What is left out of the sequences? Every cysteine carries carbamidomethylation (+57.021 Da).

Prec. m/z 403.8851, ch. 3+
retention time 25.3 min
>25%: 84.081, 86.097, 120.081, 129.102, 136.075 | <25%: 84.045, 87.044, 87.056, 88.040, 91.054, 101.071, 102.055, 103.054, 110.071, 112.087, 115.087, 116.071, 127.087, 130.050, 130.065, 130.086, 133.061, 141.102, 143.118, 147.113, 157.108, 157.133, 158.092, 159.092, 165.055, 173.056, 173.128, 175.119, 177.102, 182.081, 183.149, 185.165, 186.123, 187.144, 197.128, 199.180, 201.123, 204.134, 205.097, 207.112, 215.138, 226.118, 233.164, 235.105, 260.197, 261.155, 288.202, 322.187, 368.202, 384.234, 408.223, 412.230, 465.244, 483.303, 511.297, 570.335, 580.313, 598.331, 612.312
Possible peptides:
1) RPTGVSFGFGGK [99%]
Modified residues: none
Elemental formula: C55H84N16O15
Monoisotopic mass: 1208.6302 Da
Mass error: +2.7 ppm
Intensity explained: 48%
Bond coverage: 8 of 11
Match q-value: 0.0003
Annotation:
immonium K-17 84.081
immonium R-17 112.087
immonium F 120.081
y1-18 129.102
y1-17 130.086
y1 147.113
y2-18 186.123
y2 204.134
y3 261.155
a4 384.234
y4 408.223
b4 412.230
y5 465.244
a5 483.303
b5 511.297
a6 570.335
b6-18 580.313
b6 598.331
y6 612.312

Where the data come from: Digestion: trypsin. Tandem mass spectra were obtained by HCD.